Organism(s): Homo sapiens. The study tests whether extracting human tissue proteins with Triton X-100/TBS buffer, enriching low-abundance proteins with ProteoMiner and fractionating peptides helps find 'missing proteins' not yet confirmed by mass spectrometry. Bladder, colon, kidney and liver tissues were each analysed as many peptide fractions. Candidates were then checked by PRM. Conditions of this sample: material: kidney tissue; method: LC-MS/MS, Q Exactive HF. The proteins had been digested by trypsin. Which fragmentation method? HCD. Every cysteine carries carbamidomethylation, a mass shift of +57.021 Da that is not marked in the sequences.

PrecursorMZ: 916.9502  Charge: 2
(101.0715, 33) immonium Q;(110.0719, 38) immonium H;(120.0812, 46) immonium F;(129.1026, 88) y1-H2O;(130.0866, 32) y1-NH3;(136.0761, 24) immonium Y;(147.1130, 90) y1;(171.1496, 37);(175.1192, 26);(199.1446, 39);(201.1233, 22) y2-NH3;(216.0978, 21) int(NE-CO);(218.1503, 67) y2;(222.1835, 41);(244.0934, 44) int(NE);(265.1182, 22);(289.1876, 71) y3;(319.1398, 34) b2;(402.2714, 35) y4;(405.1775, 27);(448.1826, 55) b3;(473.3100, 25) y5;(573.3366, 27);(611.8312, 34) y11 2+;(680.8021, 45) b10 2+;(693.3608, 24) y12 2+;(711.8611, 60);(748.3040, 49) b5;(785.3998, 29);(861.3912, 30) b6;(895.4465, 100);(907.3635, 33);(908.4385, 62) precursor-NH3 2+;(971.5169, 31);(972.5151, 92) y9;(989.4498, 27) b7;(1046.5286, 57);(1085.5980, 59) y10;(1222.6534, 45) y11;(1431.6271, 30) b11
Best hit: [+43.0058]-FQEYHIQQNEALAAK
ID confidence: 99%
Mods: carbamylation on the N-terminus | Formula: C81H121N23O26 | Monoisotopic mass: 1831.8853 Da | Error: +0.3 ppm | Matched intensity: 70% | Cleavages seen: 11 of 14 | Protein's organism: Homo sapiens | Order not fixed by the main ion series: F1-Q2, Q8-E10